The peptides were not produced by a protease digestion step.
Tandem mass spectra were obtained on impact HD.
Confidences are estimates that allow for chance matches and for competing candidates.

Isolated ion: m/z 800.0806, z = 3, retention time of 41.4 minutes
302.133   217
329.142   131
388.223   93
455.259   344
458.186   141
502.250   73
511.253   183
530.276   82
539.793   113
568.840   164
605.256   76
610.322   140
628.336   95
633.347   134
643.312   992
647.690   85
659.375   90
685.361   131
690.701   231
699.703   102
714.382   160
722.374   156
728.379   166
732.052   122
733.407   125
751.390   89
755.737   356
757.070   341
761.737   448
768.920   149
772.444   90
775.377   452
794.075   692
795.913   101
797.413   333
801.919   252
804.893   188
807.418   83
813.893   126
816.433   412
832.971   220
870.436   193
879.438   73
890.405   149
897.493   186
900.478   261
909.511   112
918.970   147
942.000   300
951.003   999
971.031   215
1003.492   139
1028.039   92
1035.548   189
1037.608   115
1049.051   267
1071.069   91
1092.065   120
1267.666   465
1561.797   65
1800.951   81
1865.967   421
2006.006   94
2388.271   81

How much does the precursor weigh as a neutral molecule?
By the relation M = (m/z − 1.00728) × 3, M is 2397.220 Da.

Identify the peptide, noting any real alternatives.
- (ac)-SQAEFEKAAEEVKHLKTKPAD - almost certain, 99%

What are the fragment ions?
302.13 = y3, 329.14 = b3, 455.26 = y8²⁺, 458.19 = b4, 568.84 = y10²⁺, 605.26 = b5, 659.38 = y6, 690.70 = y18³⁺, 714.38 = y19³⁺, 733.41 = y13²⁺, 757.07 = y20³⁺, 768.92 = y14²⁺, 772.44 = y7, 794.08 = precursor-H2O³⁺, 804.89 = b14-H2O²⁺, 813.89 = b14²⁺, 832.97 = y15²⁺, 870.44 = b15²⁺, 897.49 = y16²⁺, 909.51 = y8, 971.03 = y17²⁺, 1035.55 = y18²⁺, 1037.61 = y9, 1049.05 = b18²⁺, 1071.07 = y19²⁺